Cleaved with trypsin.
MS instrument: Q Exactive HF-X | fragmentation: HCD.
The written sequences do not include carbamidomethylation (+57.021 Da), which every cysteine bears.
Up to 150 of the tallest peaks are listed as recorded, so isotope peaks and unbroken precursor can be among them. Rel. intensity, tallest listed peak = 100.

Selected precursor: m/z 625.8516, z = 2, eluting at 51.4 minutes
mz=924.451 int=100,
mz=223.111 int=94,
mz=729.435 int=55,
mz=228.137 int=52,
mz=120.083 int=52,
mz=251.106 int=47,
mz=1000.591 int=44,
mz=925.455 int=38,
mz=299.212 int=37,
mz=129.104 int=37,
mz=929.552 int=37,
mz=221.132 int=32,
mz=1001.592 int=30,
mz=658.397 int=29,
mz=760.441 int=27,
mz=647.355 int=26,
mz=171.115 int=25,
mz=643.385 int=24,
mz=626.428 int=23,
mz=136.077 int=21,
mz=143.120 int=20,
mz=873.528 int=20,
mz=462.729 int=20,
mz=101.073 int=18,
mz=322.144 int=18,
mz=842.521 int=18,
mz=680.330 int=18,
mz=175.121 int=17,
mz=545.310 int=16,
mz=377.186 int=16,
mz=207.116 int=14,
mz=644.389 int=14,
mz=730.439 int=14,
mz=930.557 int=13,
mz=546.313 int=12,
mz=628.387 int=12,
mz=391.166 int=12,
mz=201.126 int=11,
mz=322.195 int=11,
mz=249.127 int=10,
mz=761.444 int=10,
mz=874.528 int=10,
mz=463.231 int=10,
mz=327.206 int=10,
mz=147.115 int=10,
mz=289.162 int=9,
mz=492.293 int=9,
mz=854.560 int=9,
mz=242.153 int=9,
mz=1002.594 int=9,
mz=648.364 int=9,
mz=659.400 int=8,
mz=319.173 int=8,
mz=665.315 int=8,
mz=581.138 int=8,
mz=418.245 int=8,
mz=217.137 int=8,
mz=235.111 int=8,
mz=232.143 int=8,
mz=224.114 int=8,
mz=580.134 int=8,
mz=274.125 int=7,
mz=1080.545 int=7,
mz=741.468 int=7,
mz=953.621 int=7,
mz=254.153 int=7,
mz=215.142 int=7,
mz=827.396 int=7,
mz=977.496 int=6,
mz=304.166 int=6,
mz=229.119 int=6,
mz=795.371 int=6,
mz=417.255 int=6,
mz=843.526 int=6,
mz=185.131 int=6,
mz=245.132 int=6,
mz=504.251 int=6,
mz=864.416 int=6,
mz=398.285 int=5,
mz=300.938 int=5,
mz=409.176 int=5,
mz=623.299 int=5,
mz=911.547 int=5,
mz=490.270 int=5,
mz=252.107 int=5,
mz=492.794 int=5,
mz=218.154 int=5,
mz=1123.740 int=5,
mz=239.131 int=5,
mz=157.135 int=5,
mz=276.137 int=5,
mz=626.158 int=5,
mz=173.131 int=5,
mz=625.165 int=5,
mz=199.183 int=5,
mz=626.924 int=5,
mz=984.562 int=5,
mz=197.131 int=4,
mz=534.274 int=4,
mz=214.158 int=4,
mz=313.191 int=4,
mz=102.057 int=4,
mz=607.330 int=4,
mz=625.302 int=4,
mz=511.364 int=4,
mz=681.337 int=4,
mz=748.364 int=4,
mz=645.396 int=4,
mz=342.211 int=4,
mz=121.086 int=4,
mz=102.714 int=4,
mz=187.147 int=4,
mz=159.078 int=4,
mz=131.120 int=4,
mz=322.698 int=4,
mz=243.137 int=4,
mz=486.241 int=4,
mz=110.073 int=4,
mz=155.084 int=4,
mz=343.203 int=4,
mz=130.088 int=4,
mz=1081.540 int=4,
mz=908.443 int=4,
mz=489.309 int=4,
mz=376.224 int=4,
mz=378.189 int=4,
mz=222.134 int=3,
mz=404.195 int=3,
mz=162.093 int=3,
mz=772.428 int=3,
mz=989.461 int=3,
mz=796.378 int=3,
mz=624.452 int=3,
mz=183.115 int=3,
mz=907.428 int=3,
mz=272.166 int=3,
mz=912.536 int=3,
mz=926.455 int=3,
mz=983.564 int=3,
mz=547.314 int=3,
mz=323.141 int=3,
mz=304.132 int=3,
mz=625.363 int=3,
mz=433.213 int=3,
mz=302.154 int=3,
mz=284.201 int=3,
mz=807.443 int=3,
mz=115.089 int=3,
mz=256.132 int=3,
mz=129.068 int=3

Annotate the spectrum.
y1 (175.121) | y2 (304.166) | y3 (417.255) | y4 (545.310) | y5 (658.397) | y6 (729.435) | y7 (842.521) | y8 (929.552) | y9 (1000.591) | b2 (251.106) | b3 (322.144) | b4 (409.176) | y8-H2O (911.547) | y9-NH3 (983.564) | b3-H2O (304.132) | b4-H2O (391.166) | b5-H2O (504.251) | a2 (223.111) | internal-ASL-H2O (254.153) | internal-ASL (272.166) | internal-ALQ (313.191) | internal-ASLA (343.203) | imm(Q) (101.073) | imm(E) (102.057) | imm(Y) (136.077) | a2 isotope (224.114) | b2 isotope (252.107) | y5 isotope (659.400) | y6 isotope (730.439) | y7 isotope (843.526) | y8 isotope (930.557) | y9 isotope (1001.592) | y9 2nd isotope (1002.594)

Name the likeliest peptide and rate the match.
  SYASLALQLER (0.99)

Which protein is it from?
Na+/H+ antiporter (RAK27_06485, A0AAW9K1A9, Carnobacterium maltaromaticum), residues 646 to 656.

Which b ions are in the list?
b2, b3 and b4.